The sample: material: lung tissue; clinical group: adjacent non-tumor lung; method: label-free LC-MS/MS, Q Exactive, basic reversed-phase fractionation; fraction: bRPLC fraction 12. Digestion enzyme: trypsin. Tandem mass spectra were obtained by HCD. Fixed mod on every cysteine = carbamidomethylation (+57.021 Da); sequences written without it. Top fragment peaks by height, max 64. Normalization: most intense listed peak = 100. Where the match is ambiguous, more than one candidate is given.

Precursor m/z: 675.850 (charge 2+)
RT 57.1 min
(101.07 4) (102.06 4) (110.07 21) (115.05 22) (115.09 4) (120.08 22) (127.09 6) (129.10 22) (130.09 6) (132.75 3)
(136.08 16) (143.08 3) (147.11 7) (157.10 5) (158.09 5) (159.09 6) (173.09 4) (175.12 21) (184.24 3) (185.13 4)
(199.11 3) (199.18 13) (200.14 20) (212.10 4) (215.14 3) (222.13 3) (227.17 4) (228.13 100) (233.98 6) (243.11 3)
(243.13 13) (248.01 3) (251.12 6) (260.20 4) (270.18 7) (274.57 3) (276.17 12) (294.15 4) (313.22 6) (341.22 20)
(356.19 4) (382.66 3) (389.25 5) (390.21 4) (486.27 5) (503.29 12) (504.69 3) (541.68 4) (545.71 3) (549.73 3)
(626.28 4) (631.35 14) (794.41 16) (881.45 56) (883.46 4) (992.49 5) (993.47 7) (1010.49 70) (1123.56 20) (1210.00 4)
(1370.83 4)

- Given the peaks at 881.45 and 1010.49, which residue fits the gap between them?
  A gap of 129.04 fits glutamate (E), residue mass 129.04.

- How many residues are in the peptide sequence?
  11 residues long.

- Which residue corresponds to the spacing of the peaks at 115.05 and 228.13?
  The difference is 113.08, which corresponds to leucine or isoleucine (L/I), residue mass 113.08.

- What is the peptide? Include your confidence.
  [Carbamyl]-ALIESYQNLTR
Posterior probability: 0.90
Lower-ranked matches: none found

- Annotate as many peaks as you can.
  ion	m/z
imm. Q	101.07
imm. E	102.06
b1	115.05
imm. Y	136.08
y1-NH3	158.09
y1	175.12
internal LI-CO	199.18
a2	200.14
internal LT	215.14
internal LI	227.17
b2	228.13
internal QN	243.11
internal IE	243.13
y2	276.17
a3	313.22
b3	341.22
y3	389.25
y4-NH3	486.27
y4	503.29
y5	631.35
y6	794.41
y7	881.45
y8-H2O	992.49
y8-NH3	993.47
y8	1010.49
y9	1123.56

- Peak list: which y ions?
  y1, y2, y3, y4, y5, y6, y7, y8 and y9.

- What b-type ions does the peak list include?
  b1, b2 and b3.

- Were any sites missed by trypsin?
  No.